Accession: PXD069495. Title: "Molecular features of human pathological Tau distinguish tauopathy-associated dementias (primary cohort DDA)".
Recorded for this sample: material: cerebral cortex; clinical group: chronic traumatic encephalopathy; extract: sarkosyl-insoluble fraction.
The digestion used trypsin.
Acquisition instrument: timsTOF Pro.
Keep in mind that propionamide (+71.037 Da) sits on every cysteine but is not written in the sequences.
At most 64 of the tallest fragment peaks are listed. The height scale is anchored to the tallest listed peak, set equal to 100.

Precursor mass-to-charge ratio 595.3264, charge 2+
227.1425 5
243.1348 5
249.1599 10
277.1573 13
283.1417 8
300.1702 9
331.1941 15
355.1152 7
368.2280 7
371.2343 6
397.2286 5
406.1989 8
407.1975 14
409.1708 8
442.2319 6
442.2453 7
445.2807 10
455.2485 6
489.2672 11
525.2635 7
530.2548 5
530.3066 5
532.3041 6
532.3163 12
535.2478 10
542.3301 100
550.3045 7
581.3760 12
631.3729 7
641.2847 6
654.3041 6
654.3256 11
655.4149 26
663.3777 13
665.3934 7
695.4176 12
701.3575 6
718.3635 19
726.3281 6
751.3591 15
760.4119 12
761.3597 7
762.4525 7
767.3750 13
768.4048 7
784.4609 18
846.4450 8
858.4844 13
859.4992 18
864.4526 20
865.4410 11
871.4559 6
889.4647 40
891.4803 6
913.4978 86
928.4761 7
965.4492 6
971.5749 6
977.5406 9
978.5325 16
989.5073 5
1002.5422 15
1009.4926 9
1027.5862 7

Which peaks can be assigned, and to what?
542.3301	y5
913.4978	y8
655.4149	y6
784.4609	y7
277.1573	b2
249.1599	a2
535.2478	b4
445.2807	y4
283.1417	int. PGQ
406.1989	b3
371.2343	y3-17

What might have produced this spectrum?
YLEELPGQLK 99%